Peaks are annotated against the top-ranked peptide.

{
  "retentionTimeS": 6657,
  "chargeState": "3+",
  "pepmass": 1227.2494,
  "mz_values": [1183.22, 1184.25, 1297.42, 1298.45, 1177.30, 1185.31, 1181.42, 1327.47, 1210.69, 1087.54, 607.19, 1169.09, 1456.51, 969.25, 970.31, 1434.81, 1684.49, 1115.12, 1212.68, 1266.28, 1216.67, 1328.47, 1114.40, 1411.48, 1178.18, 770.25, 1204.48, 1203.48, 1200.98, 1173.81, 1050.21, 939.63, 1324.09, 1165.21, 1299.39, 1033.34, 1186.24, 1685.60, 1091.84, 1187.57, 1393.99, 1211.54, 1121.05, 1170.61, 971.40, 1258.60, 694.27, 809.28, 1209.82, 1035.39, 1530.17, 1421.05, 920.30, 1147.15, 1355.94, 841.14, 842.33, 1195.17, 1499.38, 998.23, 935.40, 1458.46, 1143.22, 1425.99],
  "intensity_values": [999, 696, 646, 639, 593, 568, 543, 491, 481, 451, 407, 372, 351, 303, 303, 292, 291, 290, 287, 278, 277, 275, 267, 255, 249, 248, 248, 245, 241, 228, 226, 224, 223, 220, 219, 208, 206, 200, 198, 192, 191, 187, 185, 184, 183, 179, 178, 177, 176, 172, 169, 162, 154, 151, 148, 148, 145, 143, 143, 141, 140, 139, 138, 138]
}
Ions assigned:
y5 607.19
y6 +S 694.27
y7 +D 809.28
y8 +C[Carbamidomethyl] 969.25
y11 +LSQ 1297.42
y17^2 998.23
y20^2 +EDI 1177.30
b6 770.25
b7 +A 841.14
b11 1327.47
b12 +E 1456.51
b14 +DI 1684.49
b17^2 +QQE 1035.39
b18^2 +I 1091.84
b23^2 or y23^2 1355.94
y11 iso1 1298.45
b11 iso1 1328.47
b14 iso1 1685.60
Top candidate: [Carbamidomethyl]-IIDLEEAEDEIEDIQQEITVLSQC[Carbamidomethyl]DSPYVTK 35%
Measured neutral mass: 3678.726 Da

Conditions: Protein digestion was performed with trypsin. Ion dissociation was performed by CID. Fragment tolerance: 0.5 m/z.